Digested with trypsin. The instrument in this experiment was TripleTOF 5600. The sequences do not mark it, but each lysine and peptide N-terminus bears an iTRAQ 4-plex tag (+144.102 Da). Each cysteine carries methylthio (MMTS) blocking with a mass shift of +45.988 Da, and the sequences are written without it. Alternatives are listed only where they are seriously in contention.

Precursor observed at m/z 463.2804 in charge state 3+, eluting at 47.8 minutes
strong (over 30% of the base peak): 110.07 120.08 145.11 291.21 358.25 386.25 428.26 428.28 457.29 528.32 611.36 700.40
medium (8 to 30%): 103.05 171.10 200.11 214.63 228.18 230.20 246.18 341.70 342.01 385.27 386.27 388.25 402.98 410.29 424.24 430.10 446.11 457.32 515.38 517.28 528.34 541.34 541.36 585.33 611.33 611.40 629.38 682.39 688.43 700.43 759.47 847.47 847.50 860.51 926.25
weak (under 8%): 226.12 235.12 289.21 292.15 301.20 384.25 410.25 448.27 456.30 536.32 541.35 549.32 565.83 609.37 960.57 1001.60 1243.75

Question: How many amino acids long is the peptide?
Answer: Its length is 11 residues.

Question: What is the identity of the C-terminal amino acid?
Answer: Lysine (K).

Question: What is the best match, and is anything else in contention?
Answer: LGAAATAFLHK
Confidence in the match: 99%
Could also be: none close

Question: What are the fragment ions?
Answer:
ion	m/z
y1	291.21
b4	457.29
b3	386.25
y2	428.28
immonium F	120.08
b6-H2O	611.36
b5	528.32
a3	358.25
y3	541.36
b6	629.38
b7-H2O	682.39
y4	688.43
y5	759.47
b8	847.47
a1	230.20
y6	860.51
b10 2+	549.32
y10 2+	565.83
b9	960.57